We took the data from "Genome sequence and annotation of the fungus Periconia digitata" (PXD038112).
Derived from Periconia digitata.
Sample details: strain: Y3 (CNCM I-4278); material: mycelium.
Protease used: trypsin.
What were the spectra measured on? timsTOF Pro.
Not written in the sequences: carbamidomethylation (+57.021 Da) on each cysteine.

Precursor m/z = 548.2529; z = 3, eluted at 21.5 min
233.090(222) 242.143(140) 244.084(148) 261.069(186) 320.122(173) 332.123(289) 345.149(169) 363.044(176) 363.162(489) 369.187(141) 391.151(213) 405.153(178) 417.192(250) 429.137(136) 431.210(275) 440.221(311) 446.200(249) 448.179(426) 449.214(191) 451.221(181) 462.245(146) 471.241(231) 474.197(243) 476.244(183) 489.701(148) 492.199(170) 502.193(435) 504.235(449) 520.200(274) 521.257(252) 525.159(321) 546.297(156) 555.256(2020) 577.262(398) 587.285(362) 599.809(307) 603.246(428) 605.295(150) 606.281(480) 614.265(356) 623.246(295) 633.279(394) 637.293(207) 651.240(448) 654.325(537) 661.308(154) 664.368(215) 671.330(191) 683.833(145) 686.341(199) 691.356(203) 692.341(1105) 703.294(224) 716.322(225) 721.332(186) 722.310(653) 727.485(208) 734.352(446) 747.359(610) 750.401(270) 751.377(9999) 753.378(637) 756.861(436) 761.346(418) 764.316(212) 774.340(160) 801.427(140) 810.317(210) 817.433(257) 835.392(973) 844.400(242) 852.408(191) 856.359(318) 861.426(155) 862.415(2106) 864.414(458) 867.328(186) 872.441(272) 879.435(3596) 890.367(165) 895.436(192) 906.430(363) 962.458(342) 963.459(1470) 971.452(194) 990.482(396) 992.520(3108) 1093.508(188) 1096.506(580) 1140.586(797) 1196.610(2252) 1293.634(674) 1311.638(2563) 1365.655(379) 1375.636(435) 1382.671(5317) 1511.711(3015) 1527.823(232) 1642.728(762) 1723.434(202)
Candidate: MEADGFIQPVHQDR
Confidence: 99%
Modifications: none; Molecular formula: C70H107N21O23S; Theoretical neutral mass: 1641.7569 Da; Error: -12.2 ppm; Matched intensity: 62%; Backbone bonds with an ion: 9 of 13; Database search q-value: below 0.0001; Species: Periconia digitata; Precursor neutral mass: 1641.737 Da; Residues the ladder does not order: G5-F6, H11-R14
Labelled peaks:
a2+	233.090
internal DGF	320.122
b3+	332.123
b4-H2O+	429.137
y7-H2O++	431.210
y7++	440.221
internal QPVH	462.245
y4+	555.256
a6+	623.246
y5-NH3+	637.293
b6+	651.240
y5+	654.325
y6-NH3+	734.352
y13-H2O++	747.359
y6+	751.377
b7+	764.316
y7-H2O+	861.426
y7-NH3+	862.415
y7+	879.435
y8+	992.520
y10+	1196.610
y11-H2O+	1293.634
y11+	1311.638
y12-NH3+	1365.655
y12+	1382.671
y13+	1511.711